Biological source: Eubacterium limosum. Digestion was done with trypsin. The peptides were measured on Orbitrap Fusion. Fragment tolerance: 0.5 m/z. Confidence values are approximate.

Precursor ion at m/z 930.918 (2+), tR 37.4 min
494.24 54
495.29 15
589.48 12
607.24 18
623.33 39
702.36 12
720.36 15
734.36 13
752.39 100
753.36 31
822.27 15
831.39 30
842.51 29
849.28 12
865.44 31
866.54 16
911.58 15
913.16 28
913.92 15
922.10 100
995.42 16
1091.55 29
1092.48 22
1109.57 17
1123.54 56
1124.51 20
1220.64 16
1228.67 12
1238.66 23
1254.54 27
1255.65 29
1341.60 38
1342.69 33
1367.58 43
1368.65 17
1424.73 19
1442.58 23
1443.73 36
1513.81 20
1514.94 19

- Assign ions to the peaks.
  494.24 (y4) | 623.33 (y5) | 752.39 (y6) | 865.44 (y7) | 1123.54 (y9) | 1254.54 (y10) | 1341.60 (y11) | 1442.58 (y12) | 1513.81 (y13) | 607.24 (b6) | 1109.57 (b10) | 1238.66 (b11) | 1367.58 (b12) | 1424.73 (b13) | 734.36 (y6-18) | 589.48 (b6-18) | 720.36 (b7-18) | 1091.55 (b10-18) | 1220.64 (b11-18) | 922.10 (precursor-18(2+)) | 495.29 (y4 isotope) | 753.36 (y6 isotope) | 866.54 (y7 isotope) | 1092.48 (b10-18 isotope) | 1124.51 (y9 isotope) | 1342.69 (y11 isotope) | 1368.65 (b12 isotope) | 1514.94 (y13 isotope)

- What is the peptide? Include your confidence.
  LSFATSMEEIEEGFDR
Estimated confidence: 0.99

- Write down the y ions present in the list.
  y4, y5, y6, y7, y9, y10, y11, y12 and y13.